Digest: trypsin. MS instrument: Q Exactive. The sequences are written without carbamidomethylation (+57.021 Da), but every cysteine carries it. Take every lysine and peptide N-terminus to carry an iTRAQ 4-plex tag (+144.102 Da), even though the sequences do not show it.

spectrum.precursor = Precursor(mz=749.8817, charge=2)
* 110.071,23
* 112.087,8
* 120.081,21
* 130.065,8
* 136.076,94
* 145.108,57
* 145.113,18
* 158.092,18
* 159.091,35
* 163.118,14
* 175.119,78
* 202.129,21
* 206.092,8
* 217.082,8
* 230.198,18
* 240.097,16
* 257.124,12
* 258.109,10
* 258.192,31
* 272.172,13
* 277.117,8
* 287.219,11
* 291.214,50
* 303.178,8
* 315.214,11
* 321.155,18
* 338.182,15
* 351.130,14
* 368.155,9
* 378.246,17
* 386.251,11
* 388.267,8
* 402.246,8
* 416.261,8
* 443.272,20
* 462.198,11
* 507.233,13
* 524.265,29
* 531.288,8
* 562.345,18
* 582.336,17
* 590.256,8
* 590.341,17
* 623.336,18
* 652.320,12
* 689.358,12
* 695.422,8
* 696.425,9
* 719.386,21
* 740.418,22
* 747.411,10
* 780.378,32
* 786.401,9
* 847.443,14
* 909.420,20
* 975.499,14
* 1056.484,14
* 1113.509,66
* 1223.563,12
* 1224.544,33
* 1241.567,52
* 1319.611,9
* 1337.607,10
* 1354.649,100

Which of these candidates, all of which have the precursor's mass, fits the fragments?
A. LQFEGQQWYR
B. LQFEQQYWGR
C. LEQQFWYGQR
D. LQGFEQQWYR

D, namely LQGFEQQWYR. Compare the matched b and y ions: 12 for A, 5 for B, 4 for C and 16 for D.

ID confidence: confident
Marked peaks:
175.119: y1
338.182: y2
524.265: y3
652.320: y4
780.378: y5
909.420: y6
1056.484: y7
1113.509: y8
1241.567: y9
258.192: b1
386.251: b2
443.272: b3
590.341: b4
719.386: b5
847.443: b6
975.499: b7
158.092: y1-NH3
321.155: y2-NH3
507.233: y3-NH3
1223.563: y9-H2O
1224.544: y9-NH3
230.198: a1
562.345: a4
240.097: int. EQ-H2O
257.124: int. QQ
258.109: int. EQ
277.117: int. FE
462.198: int. QGFE
112.087: immonium R-NH3
120.081: immonium F
136.076: immonium Y
159.091: immonium W
145.108: intact tag